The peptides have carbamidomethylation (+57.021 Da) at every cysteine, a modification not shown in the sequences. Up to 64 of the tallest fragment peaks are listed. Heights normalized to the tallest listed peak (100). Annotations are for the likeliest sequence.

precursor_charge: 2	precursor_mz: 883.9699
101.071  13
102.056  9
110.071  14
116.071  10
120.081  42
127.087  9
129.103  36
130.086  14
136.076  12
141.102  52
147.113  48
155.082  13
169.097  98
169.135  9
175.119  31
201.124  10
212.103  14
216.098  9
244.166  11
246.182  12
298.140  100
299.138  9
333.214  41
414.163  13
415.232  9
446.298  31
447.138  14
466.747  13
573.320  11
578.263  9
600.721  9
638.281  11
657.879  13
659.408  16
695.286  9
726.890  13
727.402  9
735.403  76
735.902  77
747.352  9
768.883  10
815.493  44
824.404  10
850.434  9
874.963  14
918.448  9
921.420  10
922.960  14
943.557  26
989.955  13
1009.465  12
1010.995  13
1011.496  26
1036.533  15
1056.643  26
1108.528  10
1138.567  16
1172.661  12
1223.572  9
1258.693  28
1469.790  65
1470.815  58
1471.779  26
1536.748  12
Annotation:
147.113	y1
246.182	y2
333.214	y3
446.298	y4
659.408	y6
815.493	y8
943.557	y9
1056.643	y10
1258.693	y12
1469.790	y14
735.403	y14++
169.097	b2
298.140	b3
1009.465	b10
1108.528	b11
129.103	y1-H2O
130.086	y1-NH3
726.890	y14-NH3++
578.263	b6-H2O
141.102	a2
874.963	precursor-H2O++
201.124	int(IS)
212.103	int(PN)
299.138	int(PNS)
414.163	int(PNSD)
101.071	Imm-Q
102.056	Imm-E
735.902	y14++ isotope
Candidates, best first: {"PAEPNSDLQGVNVISVK": "near certain"}
Modifications: none
Molecular formula: C76H127N21O27
Observed mass: 1765.925 Da
Order not fixed by the main ion series: P1-A2, P4-N5, S6-D7, N12-V13

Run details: Source organism: Homo sapiens. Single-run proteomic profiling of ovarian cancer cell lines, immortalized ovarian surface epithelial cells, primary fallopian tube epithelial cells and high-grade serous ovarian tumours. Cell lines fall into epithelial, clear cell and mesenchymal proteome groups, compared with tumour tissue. The sample: material: cell line; strain: OVISE. For these spectra the fragmentation method was HCD.